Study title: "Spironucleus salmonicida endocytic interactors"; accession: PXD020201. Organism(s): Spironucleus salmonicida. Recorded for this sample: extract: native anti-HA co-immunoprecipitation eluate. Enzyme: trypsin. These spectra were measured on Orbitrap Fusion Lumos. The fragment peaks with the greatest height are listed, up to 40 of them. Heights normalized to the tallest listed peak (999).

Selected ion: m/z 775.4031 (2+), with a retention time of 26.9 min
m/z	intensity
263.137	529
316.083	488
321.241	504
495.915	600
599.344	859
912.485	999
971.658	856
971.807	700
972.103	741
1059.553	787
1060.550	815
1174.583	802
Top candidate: YVLDFGQQPVGQAK (90%)
Mods: none; Elemental formula: C71H108N18O21; Calculated monoisotopic mass: 1548.7936 Da; Intensity explained: 55%; Cleavages seen: 5 of 13; Protein match: Uncharacterized protein (SS50377_11287, V6M5R3); Residues: 1488-1501; Order taken from the database: Y1-V2, G6-Q8, P9-K14
Fragment annotation: b2 263.137, y6 599.344, y9 912.485, y10 1059.553, y10 isotope 1060.550, y11 1174.583